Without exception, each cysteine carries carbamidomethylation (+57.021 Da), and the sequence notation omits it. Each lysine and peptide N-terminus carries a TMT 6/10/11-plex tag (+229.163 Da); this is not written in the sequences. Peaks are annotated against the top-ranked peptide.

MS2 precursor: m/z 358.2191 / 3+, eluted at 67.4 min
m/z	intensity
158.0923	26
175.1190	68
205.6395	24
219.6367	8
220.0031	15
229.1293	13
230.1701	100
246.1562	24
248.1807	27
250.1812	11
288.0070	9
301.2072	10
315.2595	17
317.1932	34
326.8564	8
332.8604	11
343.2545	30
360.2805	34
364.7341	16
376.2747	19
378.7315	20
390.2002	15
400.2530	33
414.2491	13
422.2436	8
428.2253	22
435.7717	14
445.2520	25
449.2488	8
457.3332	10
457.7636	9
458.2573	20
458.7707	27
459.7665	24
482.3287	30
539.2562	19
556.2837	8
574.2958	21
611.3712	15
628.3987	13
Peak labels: 175.12 is y1 +R | 246.16 is y2 +A | 317.19 is y3 +A | 445.25 is y4 +Q | 574.30 is y5 +E | 343.25 is b1 +L | 250.18 is b2^2 +R | 628.40 is b3 +E | 378.73 is b4^2 +Q | 414.25 is b5^2 +A | 158.09 is y1-NH3 | 229.13 is y2-NH3 | 428.23 is y4-NH3 | 556.28 is y5-H2O | 482.33 is b2-NH3 | 611.37 is b3-NH3 | 315.26 is a1 | 230.17 is intact tag
Putative peptide: LREQAAR, 0.99
Mods: only the fixed ones; Monoisotopic mass: 1071.6352 Da; Precursor error: +0.3 ppm; Matched intensity: 57%; Bond coverage: 6 of 6; From protein: E3 ubiquitin-protein ligase TRIM56 (TRIM56, Q9BRZ2); Taxon: Homo sapiens; Observed mass: 1071.635 Da; Order taken from the database: none

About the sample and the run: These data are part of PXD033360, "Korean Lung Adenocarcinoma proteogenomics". Taxon: Homo sapiens. Sample conditions: material: lung tissue; clinical group: never-smoker lung adenocarcinoma without EGFR or ALK alteration; extract: tryptic peptides, high-pH reversed-phase fraction, global proteome; fraction: 9. Peptides were produced with trypsin as the protease. The instrument was Q Exactive, and the fragmentation method was HCD.